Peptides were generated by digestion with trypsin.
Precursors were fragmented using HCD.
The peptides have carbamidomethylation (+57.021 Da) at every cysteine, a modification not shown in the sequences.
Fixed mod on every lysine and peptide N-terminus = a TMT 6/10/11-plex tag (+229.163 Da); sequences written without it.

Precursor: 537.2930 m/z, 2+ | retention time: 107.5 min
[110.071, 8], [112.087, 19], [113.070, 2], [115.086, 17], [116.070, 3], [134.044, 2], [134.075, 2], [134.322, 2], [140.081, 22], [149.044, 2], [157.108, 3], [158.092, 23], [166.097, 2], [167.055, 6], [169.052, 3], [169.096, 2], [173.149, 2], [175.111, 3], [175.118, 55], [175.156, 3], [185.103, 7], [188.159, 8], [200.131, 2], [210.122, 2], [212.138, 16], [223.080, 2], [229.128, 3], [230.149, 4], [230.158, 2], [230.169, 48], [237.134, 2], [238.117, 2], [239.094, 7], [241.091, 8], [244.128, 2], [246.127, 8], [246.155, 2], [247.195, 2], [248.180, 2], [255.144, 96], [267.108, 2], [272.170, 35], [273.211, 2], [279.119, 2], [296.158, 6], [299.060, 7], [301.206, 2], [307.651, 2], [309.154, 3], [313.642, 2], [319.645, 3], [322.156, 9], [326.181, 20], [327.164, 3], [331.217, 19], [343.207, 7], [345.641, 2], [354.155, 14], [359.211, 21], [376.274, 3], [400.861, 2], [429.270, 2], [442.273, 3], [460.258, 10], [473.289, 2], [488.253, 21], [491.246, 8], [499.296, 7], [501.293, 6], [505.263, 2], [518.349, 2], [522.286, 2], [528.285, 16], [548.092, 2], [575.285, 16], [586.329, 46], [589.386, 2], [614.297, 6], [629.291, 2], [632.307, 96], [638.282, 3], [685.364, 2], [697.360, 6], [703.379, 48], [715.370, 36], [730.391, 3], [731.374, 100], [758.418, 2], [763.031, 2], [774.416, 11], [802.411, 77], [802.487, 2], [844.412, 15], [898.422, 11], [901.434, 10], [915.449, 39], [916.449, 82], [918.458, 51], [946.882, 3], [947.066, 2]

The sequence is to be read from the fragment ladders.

In neutral form, the 2+ precursor at m/z 537.2930 has a mass of 1072.571 Da.

y fragments, read from the C-terminus, starting with one water and one proton (19.018):
y1 175.118: +156.100 = R
y2 272.170: +97.052 = P
y3 343.207: +71.037 = A
y4 442.273: +99.066 = V
y5 499.296: +57.023 = G
y6 586.329: +87.033 = S
y7 715.370: +129.041 = E
Going from the last y ion to the whole peptide (MH+): 358.21 = E with the terminal +229.16

b series from the N-terminal end, starting value H+ (1.007):
b1 359.211: +358.204 = E with the terminal +229.16
b2 488.253: +129.042 = E
b3 575.285: +87.032 = S
b4 632.307: +57.022 = G
b5 731.374: +99.067 = V
b6 802.411: +71.037 = A
Step from the last b ion to MH+ less water: 253.16 = possibly P + R

The peptide comes out as EESGVAPR, calculated mass 1072.572 Da.

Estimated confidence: confident, 99%
Annotation:
| m/z | ion |
|---|---|
| 112.087 | Imm-R-NH3 |
| 157.108 | y1-H2O+ |
| 158.092 | y1-NH3+ |
| 169.096 | internal-AP |
| 175.118 | y1+ |
| 230.169 | cleaved tag |
| 244.128 | internal-SGV |
| 255.144 | y2-NH3+ |
| 272.170 | y2+ |
| 326.181 | y3-NH3+ |
| 331.217 | a1+ |
| 343.207 | y3+ |
| 359.211 | b1+ |
| 442.273 | y4+ |
| 460.258 | a2+ |
| 488.253 | b2+ |
| 499.296 | y5+ |
| 528.285 | parent-H2O++ |
| 575.285 | b3+ |
| 586.329 | y6+ |
| 614.297 | b4-H2O+ |
| 632.307 | b4+ |
| 697.360 | y7-H2O+ |
| 703.379 | a5+ |
| 715.370 | y7+ |
| 731.374 | b5+ |
| 774.416 | a6+ |
| 802.411 | b6+ |